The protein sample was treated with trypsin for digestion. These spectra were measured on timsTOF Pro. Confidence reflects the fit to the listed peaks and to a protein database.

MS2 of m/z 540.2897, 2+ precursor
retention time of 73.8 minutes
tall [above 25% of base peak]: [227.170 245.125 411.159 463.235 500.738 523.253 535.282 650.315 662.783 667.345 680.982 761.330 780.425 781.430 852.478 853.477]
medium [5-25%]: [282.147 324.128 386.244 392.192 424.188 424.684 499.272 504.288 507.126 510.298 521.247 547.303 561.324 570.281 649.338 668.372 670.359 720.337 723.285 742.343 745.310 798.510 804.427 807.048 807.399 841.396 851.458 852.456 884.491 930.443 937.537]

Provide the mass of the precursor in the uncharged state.
The m/z less the proton mass (1.00728), all multiplied by 2, is 1078.565 Da.

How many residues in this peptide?
Number of residues: 9.

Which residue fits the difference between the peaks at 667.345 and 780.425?
The residue mass of leucine or isoleucine (L/I) is 113.084, which matches the gap of 113.080.

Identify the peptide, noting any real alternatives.
EVAIPFFEK
Match probability: 99%
Other contenders: n/a

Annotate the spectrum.
282.147 b3-H2O
424.188 int(FFE)
510.298 b5
570.281 y4
649.338 y5-H2O
650.315 y5-NH3
667.345 y5
780.425 y6
804.427 b7
851.458 y7

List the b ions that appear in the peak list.
b5 and b7.

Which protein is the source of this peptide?
DUF4304 domain-containing protein (Fjoh_3638, A5FDR9), residues 125 to 133.

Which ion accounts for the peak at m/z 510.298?
m/z 510.298 is identified as b5, representing the first 5 residues (EVAIP), charge 1+.